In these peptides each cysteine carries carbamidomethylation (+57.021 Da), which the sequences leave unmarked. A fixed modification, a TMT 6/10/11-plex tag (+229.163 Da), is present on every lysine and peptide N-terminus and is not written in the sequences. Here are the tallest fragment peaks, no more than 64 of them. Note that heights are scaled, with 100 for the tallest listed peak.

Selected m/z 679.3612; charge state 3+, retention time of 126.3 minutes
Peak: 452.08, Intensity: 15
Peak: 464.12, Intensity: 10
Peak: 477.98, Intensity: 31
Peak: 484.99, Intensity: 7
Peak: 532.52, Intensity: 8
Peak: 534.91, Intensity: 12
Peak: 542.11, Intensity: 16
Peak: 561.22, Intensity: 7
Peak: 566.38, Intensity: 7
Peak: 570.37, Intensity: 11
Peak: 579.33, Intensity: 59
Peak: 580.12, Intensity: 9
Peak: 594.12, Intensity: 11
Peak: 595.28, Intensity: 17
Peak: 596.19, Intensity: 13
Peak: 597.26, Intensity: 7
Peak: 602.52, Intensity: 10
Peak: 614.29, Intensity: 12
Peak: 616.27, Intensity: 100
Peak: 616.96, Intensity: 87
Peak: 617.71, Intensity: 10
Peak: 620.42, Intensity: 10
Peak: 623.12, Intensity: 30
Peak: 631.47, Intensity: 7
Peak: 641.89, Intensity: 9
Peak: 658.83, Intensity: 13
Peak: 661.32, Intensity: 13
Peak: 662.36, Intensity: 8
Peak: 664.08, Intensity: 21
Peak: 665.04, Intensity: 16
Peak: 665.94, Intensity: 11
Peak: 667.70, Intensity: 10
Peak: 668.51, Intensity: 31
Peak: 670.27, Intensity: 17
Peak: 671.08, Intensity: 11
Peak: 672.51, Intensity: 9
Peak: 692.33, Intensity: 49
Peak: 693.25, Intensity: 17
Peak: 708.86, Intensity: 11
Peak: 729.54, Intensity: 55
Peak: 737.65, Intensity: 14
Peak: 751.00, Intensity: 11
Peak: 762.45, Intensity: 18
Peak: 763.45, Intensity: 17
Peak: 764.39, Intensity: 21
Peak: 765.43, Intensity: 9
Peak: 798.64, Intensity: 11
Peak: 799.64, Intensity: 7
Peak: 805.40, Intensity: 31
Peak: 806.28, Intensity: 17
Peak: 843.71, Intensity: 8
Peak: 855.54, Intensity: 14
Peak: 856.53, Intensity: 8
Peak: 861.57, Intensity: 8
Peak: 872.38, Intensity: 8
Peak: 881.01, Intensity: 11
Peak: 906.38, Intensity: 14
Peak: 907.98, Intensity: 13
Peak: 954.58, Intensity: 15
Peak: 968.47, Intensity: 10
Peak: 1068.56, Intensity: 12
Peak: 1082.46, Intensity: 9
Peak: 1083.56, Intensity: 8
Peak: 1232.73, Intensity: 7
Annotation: 464.12 -> y3, 477.98 -> b7++, 484.99 -> y7++, 534.91 -> b8++, 542.11 -> y8++, 561.22 -> y4-H2O, 570.37 -> b3, 579.33 -> y4, 616.27 -> b9++, 664.08 -> b10-H2O++, 668.51 -> y11-H2O++, 692.33 -> y5, 693.25 -> y5 isotope, 729.54 -> b11++, 798.64 -> b5, 799.64 -> b5 isotope, 805.40 -> y6, 806.28 -> y6 isotope, 855.54 -> b6, 856.53 -> b6 isotope, 954.58 -> b7, 968.47 -> y7, 1068.56 -> b8, 1082.46 -> y8, 1083.56 -> y8 isotope
Peptide: QLVIDGVNYLIDCER
Reliability: 0.99
Chemical formula: C86[13C]4H147N22[15N]O28S; Calculated monoisotopic mass: 2035.0611 Da; Explained intensity: 51%; Bonds covered: 9 of 14; Source protein: Creatine kinase U-type, mitochondrial (CKMT1A, P12532); Measured neutral mass: 2035.062 Da; Residues the ladder does not order: Q1-V3, I4-D5, C13-R15

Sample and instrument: This sample is of Homo sapiens origin. Experimental condition: fraction: 17. enzyme=trypsin. Peptides were fragmented with CID and the spectra were recorded on Orbitrap Fusion Lumos. The fragment scans are low resolution (about ±0.5 m/z).